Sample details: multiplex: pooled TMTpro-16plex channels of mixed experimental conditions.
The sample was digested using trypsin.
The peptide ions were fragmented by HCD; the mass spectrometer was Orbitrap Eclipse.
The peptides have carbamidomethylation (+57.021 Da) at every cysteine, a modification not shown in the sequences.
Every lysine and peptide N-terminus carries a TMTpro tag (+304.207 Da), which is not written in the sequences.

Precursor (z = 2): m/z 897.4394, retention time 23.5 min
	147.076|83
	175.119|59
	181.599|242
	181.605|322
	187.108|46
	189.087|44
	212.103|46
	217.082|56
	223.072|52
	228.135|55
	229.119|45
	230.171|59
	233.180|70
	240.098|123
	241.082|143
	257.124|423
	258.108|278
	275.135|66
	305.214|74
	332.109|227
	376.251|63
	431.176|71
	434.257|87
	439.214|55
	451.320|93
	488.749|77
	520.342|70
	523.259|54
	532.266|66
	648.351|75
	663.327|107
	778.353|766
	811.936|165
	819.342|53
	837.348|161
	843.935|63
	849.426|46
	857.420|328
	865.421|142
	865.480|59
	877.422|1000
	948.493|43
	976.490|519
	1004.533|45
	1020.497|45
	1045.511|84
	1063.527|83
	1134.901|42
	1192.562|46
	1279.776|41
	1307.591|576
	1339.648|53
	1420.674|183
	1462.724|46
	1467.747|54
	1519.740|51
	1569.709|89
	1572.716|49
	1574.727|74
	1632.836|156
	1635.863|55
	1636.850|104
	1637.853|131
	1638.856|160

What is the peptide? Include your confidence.
ENDDVVSEDLVQQ (0.99)

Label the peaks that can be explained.
147.076: y1, 275.135: y2, 434.257: b1, 663.327: b3, 778.353: b4, 877.422: b5, 976.490: b6, 1063.527: b7, 1192.562: b8, 1307.591: b9, 1420.674: b10, 1519.740: b11, 257.124: y2-H2O, 258.108: y2-NH3, 1045.511: b7-H2O, 849.426: a5, 948.493: a6, 187.108: int(VS), 189.087: int(SE-CO), 217.082: int(SE), 228.135: int(VQ), 229.119: int(DL), 332.109: int(SED), 431.176: int(VSED), 305.214: cleaved tag

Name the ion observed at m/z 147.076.
The peak at m/z 147.076 is the ion y1, which here means the last residue (Q), charge 1+.

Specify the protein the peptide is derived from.
Annexin A6 (Anxa6, P14824), residues 167 to 179 (other genes whose proteins hold it: 1).

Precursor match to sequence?
The calculated value is m/z 897.4398, and the resulting error is -0.5 ppm.

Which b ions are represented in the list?
b1, b3, b4, b5, b6, b7, b8, b9, b10 and b11.